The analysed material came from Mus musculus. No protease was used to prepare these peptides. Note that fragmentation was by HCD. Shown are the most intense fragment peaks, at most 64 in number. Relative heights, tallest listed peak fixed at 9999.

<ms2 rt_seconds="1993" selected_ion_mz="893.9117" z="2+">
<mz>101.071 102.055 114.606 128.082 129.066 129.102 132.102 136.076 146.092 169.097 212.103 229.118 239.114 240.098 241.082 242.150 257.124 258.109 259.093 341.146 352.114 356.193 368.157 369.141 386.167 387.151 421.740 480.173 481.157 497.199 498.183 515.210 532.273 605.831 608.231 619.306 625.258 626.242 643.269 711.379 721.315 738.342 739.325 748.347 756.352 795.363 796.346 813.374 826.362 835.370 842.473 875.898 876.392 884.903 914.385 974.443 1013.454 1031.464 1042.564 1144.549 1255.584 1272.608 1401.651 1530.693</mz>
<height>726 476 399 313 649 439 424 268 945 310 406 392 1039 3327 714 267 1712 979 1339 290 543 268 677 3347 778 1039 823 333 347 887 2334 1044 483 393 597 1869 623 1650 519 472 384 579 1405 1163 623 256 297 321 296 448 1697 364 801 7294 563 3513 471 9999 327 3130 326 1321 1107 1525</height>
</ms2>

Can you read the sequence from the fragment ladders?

From precursor m/z 893.9117 and charge 2+, the neutral mass comes to 1785.809 Da.

y series, C-terminal end first, starting from the mass of water plus a proton (19.018):
y ion 532.273: +513.255 = an unresolved gap
y ion 619.306: +87.033 = S
y ion 748.347: +129.041 = E
y ion 974.443: +226.096 = a gap that could be E + P
y ion 1031.464: +57.021 = G
y ion 1144.549: +113.085 = L/I
y ion 1272.608: +128.059 = Q
y ion 1401.651: +129.043 = E
y ion 1530.693: +129.042 = E
What remains between the final y ion and the whole peptide (MH+)? 256.12 = perhaps Q + Q

Beginning at a proton (1.007), read the b ions from the N-terminus:
b2 257.124: +256.117 = perhaps Q + Q
b3 386.167: +129.043 = E
b4 515.210: +129.043 = E
b5 643.269: +128.059 = Q
b6 756.352: +113.083 = L/I
b7 813.374: +57.022 = G

Together the steps give <gap 256.117>EEQLG<gap 226.096>ES<gap 513.255>, with each open stretch written as its mass. I and L are not distinguished.

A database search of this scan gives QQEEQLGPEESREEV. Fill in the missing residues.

QQ accounts for the 256.117 gap (calc. 256.117).
PE accounts for the 226.096 gap (calc. 226.095).
REEV accounts for the 513.255 gap (calc. 513.255).
Total: 1785.802 Da calculated, 1785.809 Da from the precursor.

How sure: 0.99
Fragment ions: 101.071 (a1); 102.055 (immonium E); 229.118 (y2-H2O); 239.114 (b2-H2O); 240.098 (b2-NH3); 241.082 (EE-H2O internal); 242.150 (QL internal); 257.124 (b2); 258.109 (QE internal); 259.093 (EE internal); 368.157 (b3-H2O); 369.141 (b3-NH3); 386.167 (b3); 387.151 (QEE internal); 497.199 (b4-H2O); 498.183 (b4-NH3); 515.210 (b4); 532.273 (y4); 619.306 (y5); 625.258 (b5-H2O); 626.242 (b5-NH3); 643.269 (b5); 738.342 (b6-H2O); 739.325 (b6-NH3); 748.347 (y6); 756.352 (b6); 795.363 (b7-H2O); 796.346 (b7-NH3); 813.374 (b7); 826.362 (b14-H2O 2+); 835.370 (b14 2+); 884.903 (p-H2O 2+); 974.443 (y8); 1013.454 (y9-H2O); 1031.464 (y9); 1144.549 (y10); 1255.584 (y11-NH3); 1272.608 (y11); 1401.651 (y12); 1530.693 (y13)